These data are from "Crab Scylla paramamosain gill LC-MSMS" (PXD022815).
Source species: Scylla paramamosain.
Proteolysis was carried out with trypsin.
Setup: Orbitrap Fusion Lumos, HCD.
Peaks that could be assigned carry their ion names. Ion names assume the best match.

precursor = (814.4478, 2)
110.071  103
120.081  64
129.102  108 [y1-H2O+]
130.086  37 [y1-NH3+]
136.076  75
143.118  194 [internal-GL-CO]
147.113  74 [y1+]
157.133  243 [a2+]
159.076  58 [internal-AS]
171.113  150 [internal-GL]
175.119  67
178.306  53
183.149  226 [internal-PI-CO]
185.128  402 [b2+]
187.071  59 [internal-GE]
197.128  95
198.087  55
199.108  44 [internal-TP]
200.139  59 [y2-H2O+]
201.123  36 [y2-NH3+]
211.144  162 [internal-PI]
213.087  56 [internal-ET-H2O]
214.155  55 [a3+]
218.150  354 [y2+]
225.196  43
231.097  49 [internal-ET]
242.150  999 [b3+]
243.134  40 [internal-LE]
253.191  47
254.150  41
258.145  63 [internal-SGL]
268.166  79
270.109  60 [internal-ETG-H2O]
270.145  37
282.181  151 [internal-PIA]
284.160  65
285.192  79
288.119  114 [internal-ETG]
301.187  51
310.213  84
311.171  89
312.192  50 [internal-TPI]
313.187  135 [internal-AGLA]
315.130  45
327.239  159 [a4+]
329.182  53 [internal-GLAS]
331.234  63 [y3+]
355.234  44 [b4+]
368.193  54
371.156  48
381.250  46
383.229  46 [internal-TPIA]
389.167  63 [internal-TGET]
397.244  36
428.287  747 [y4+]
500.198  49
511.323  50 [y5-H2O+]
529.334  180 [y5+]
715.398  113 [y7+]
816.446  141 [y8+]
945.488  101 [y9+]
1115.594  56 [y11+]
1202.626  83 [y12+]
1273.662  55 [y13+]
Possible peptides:
1) IAGLASGLETGETPIAK	almost certain, 99%
Mods: none
Molecular formula: C71H122N18O25
Monoisotopic mass: 1626.8829 Da
Precursor mass error: -1.1 ppm
Backbone bonds with an ion: 13 of 16
Protein match: Sodium/potassium-transporting ATPase subunit alpha (O3P69_015889, A0AAW0T825)
Measured neutral mass: 1626.881 Da